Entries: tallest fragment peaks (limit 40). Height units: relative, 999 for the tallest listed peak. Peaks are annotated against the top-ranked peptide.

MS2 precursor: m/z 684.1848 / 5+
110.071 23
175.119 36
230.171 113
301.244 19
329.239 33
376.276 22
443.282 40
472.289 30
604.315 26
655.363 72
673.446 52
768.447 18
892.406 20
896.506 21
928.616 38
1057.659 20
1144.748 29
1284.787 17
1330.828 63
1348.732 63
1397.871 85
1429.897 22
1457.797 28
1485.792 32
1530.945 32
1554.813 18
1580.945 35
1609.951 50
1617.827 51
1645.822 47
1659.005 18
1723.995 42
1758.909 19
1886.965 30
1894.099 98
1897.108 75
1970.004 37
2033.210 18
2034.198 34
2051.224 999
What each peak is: y1 +K(tmt) at 376.28, y4 +PTV at 673.45, y6 +NK(tmt) at 1144.75, y7 +W at 1330.83, y8 +V at 1429.90, y9 +T at 1530.95, y10 +Q at 1659.01, b4 at 604.32, b7 +C(cam)GA at 892.41, b9 +VK(tmt) at 1348.73, b10 +H at 1485.79, b11 +C(cam) at 1645.82, b12 +L at 1758.91, b13 +Q at 1886.97, b14-H2O at 1970.00, a10 at 1457.80, a11 at 1617.83, immonium H at 110.07, cleaved tag at 230.17
Matches:
1. (tmt)-TASDC(cam)GAVK(tmt)HC(cam)LQTVWNK(tmt)PTVK(tmt) (99%)
Mods: a TMT 6/10/11-plex tag on the N-terminus, carbamidomethylation on C5, a TMT 6/10/11-plex tag on K9, carbamidomethylation on C11, a TMT 6/10/11-plex tag on K18 and a TMT 6/10/11-plex tag on K22
Chemical formula: C139[13C]16H254N36[15N]4O41S2
Error: -0.1 ppm
Backbone bonds with an ion: 12 of 21
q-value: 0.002
Protein match: Prosaposin (PSAP, P07602)
Protein positions: 38-59
Measured neutral mass: 3415.888 Da
Order not shown by the fragments: T1-D4, C5-A7, V8-K9, N17-K18, P19-V21

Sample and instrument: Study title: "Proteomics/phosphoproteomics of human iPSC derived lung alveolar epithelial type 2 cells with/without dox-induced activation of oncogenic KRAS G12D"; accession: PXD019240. The sample is from Homo sapiens. Conditions of this sample: strain: iPSC line with NKX2-1 GFP and SFTPC tdTomato reporters; material: iPSC-derived alveolar epithelial type 2 cells; genotype: doxycycline-inducible KRAS G12D in AAVS1; extract: whole proteome; tmt mix: doxycycline vs vehicle. Enzymatic digestion was performed using trypsin. The mass spectrometer used for acquisition was Q Exactive HF-X. Peaks come from MaxQuant's processed lists, in which most multiply charged fragments are given as 1+.